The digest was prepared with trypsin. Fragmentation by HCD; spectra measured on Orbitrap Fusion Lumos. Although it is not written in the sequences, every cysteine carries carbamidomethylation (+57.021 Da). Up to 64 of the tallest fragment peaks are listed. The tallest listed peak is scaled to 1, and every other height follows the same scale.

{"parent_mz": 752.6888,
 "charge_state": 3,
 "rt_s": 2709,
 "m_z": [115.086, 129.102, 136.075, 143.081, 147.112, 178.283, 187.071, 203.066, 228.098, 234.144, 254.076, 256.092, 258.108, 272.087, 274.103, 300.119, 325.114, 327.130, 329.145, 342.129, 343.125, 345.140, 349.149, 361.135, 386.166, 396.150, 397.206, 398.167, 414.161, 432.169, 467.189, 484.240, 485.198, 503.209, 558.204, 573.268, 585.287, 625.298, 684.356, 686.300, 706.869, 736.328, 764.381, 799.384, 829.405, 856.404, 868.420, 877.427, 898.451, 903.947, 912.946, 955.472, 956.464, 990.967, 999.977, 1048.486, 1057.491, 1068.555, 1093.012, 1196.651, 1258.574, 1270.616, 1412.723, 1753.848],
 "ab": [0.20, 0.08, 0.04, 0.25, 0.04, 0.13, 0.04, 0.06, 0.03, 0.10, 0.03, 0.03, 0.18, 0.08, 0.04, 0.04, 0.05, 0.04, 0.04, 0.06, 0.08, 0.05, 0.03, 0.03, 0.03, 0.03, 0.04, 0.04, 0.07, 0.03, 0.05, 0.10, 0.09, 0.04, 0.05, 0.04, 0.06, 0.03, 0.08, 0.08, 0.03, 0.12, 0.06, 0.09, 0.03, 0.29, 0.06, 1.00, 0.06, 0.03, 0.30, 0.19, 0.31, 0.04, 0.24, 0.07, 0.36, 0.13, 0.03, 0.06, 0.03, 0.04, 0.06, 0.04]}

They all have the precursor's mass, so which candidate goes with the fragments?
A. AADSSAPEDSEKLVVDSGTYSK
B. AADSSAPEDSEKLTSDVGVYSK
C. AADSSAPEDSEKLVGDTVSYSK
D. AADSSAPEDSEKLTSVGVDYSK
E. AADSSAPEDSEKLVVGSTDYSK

(C)
Ion matches (b and y): 22 for A, 21 for B, 25 for C, 21 for D and 22 for E.

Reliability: near certain
Explained peaks: 147.112 [y1]; 234.144 [y2]; 397.206 [y3]; 484.240 [y4]; 684.356 [y6]; 799.384 [y7]; 856.404 [y8]; 955.472 [y9]; 1068.555 [y10]; 1196.651 [y11]; 1412.723 [y13]; 706.869 [y13²⁺]; 764.381 [y14²⁺]; 1753.848 [y16]; 877.427 [y16²⁺]; 912.946 [y17²⁺]; 956.464 [y18²⁺]; 999.977 [y19²⁺]; 1057.491 [y20²⁺]; 1093.012 [y21²⁺]; 143.081 [b2]; 258.108 [b3]; 345.140 [b4]; 432.169 [b5]; 503.209 [b6]; 129.102 [y1-H2O]; 868.420 [y16-H2O²⁺]; 903.947 [y17-H2O²⁺]; 990.967 [y19-H2O²⁺]; 1048.486 [y20-H2O²⁺]; 327.130 [b4-H2O]; 414.161 [b5-H2O]; 485.198 [b6-H2O]; 115.086 [a2]; 187.071 [int AD]; 203.066 [int DS]; 256.092 [int ADS-H2O]; 274.103 [int ADS]; 342.129 [int PED]; 361.135 [int ADSS]; 558.204 [int PEDSE]; 686.300 [int PEDSEK]; 136.075 [imm. Y]